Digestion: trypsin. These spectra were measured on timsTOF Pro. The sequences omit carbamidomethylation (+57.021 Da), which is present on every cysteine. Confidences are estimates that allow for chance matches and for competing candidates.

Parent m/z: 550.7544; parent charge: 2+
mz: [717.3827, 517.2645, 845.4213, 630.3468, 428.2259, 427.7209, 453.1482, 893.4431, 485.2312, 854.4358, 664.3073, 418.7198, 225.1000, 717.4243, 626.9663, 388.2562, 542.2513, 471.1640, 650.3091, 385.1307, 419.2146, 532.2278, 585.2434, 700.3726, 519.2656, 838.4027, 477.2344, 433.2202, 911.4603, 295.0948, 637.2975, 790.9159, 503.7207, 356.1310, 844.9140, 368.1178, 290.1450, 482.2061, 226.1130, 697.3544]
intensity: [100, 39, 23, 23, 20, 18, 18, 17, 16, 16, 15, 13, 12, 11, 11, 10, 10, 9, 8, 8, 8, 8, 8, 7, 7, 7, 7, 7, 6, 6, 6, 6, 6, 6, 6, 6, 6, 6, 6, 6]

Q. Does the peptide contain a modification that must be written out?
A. None.

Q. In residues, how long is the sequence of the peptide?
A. 9 residues in total.

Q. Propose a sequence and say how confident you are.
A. {"MDHSILNDR": 0.99}

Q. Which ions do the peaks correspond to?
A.
717.3827  y6
517.2645  y4
630.3468  y5
427.7209  y7++
453.1482  b4-H2O
485.2312  y8++
854.4358  y7
418.7198  y7-H2O++
471.1640  b4
419.2146  y7-NH3++
356.1310  a3
290.1450  y2